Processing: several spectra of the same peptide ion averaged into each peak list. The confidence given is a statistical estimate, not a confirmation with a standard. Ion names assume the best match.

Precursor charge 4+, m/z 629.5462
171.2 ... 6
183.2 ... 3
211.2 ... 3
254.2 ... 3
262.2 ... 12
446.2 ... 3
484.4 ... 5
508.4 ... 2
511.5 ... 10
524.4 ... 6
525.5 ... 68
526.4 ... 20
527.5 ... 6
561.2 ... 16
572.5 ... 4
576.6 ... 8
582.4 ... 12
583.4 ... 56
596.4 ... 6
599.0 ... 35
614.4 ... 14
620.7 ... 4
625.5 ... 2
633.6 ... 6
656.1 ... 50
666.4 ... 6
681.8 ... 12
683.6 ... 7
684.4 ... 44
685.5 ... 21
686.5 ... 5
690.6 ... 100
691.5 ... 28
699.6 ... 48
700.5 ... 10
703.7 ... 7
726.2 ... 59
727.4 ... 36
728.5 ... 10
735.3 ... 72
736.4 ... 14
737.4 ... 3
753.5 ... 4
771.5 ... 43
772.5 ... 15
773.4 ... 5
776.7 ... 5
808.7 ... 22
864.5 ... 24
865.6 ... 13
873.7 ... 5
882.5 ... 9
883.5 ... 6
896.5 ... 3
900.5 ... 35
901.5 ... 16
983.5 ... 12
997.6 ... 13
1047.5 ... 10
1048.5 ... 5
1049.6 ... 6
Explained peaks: 262.2 [y2], 526.4 [y4], 583.4 [y5], 684.4 [y6], 771.5 [y7], 900.5 [y8], 1047.5 [y9], 524.4 [y9++], 614.4 [b5], 864.5 [b7], 1049.6 [b9], 525.5 [b9++], 599.0 [b10++], 656.1 [b11++], 699.6 [b12++], 735.3 [b13++], 808.7 [b14++], 582.4 [b15+++], 508.4 [y4-H2O], 666.4 [y6-H2O], 753.5 [y7-H2O], 882.5 [y8-H2O], 254.2 [b2-NH3], 596.4 [b5-H2O], 690.6 [b12-H2O++], 726.2 [b13-H2O++], 527.5 [y4 isotope], 685.5 [y6 isotope], 772.5 [y7 isotope], 865.6 [b7 isotope], 901.5 [y8 isotope], 1048.5 [y9 isotope]
Interpretation: NRIETLHNAFNSAM(ox)ESTGYTSR, 0.99
Elemental formula: C104H163N33O38S
Calculated monoisotopic mass: 2514.1557 Da
Explained intensity: 77%
Bond coverage: 13 of 21
Residues whose order the peaks leave open: N1-T5, L6-H7, N8-A9, Y19-T20, S21-R22

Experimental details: Derived from Zea mays. Fragmentation | HCD. Fragment m/z values are accurate only to about 0.5.